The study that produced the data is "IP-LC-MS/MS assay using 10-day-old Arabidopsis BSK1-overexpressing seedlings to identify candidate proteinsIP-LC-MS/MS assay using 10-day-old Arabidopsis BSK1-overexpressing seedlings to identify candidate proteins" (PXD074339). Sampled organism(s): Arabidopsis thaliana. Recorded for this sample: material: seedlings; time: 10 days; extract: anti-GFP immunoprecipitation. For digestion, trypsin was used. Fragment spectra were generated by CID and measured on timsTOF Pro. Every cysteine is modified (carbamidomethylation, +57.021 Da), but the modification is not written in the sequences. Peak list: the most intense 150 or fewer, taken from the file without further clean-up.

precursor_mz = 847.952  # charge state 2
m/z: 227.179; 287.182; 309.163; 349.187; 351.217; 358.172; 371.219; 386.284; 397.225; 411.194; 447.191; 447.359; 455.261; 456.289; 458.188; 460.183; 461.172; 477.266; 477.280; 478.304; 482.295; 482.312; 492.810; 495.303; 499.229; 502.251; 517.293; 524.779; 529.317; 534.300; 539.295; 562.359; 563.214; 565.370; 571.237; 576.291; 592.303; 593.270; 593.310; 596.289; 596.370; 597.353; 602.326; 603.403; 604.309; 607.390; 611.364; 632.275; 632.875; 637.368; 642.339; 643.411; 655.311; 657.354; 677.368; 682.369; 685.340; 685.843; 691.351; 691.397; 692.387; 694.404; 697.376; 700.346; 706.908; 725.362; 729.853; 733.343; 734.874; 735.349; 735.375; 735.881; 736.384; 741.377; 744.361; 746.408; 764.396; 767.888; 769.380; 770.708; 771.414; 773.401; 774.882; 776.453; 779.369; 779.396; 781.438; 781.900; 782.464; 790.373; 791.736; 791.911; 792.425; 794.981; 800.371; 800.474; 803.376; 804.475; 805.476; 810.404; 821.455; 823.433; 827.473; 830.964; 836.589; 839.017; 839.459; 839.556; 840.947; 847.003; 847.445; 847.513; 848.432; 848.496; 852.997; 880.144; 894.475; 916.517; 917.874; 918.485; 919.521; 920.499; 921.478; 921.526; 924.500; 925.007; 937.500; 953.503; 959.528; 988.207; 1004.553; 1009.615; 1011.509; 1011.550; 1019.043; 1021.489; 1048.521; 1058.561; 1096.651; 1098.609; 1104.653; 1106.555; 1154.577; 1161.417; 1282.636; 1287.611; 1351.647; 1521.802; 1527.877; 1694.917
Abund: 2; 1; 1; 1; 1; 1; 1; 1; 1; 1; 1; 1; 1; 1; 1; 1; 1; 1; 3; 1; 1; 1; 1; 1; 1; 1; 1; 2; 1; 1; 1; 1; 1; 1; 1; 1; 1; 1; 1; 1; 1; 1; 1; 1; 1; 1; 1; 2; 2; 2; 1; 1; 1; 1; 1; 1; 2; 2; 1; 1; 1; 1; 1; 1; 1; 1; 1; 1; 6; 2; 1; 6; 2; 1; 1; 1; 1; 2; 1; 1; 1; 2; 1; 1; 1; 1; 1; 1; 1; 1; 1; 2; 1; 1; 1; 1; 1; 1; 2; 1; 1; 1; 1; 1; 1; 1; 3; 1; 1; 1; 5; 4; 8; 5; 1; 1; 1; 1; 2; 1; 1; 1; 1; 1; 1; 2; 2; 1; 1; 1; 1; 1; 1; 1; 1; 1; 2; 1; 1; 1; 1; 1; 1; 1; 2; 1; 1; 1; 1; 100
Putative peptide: LIVSSFEDLVDKSSR
Conf.: 90%
Elemental formula: C74H123N19O26
Calculated mass: 1693.8887 Da
Bond coverage: 9 of 14
Observed mass: 1693.889 Da
Matched peaks: 227.179: b2 | 349.187: y3 | 477.280: y4 | 482.295: b5-H2O | 524.779: y9^2 | 592.303: y5 | 593.310: y5 13C | 685.340: y12^2 | 685.843: y12^2 13C | 734.874: y13^2 | 735.375: y13^2 13C | 804.475: y7 | 1004.553: b9 | 1048.521: y9 | 1282.636: y11 | 1351.647: y12-H2O | 1694.917: precursor